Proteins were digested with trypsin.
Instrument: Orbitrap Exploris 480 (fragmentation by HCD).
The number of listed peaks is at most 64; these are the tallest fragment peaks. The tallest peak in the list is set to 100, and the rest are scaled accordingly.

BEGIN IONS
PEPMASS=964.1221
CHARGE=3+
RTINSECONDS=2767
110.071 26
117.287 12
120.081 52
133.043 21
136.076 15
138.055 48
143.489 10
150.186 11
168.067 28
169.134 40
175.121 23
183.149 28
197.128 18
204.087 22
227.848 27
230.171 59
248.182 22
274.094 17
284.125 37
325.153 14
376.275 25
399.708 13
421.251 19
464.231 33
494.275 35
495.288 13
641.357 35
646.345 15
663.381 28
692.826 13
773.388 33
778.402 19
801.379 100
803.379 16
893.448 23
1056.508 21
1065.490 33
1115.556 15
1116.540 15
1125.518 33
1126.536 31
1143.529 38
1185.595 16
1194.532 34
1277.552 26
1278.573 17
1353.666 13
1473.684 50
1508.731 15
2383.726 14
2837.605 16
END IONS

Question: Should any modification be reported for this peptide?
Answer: Yes. Reportable: a TMT 6/10/11-plex tag on the N-terminus, carbamidomethylation on C4 and oxidation on M13.

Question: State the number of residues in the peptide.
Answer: A total of 23 residues.

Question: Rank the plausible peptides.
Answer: (+229.16)-YTFC(+57.02)PTGSPIPVM(+15.99)EGDDDIEVFR (0.99)

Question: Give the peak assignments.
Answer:
- y1 +R, 175.121
- y3 +VF, 421.251
- y5 +IE, 663.381
- y6 +D, 778.402
- y7 +D, 893.448
- y9 +GD, 1065.490
- y10 +E, 1194.532
- y20^2+, 1125.518
- b2 +(+229.16)-YT, 494.275
- b3 +F, 641.357
- b4 +C(+57.02), 801.379
- b7 +PTG, 1056.508
- b8 +S, 1143.529
- b10 +PI, 1353.666
- y5-17, 646.345
- y13-64, 1473.684
- a4, 773.388
- immonium F, 120.081
- immonium C(cam), 133.043
- immonium Y, 136.076
- cleaved tag, 230.171

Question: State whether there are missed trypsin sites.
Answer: Count: 0.

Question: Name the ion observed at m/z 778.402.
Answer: Ion y6 is the peak at m/z 778.402: the last 6 residues (DIEVFR), charge 1+.

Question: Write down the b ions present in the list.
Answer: b2, b3, b4, b7, b8 and b10.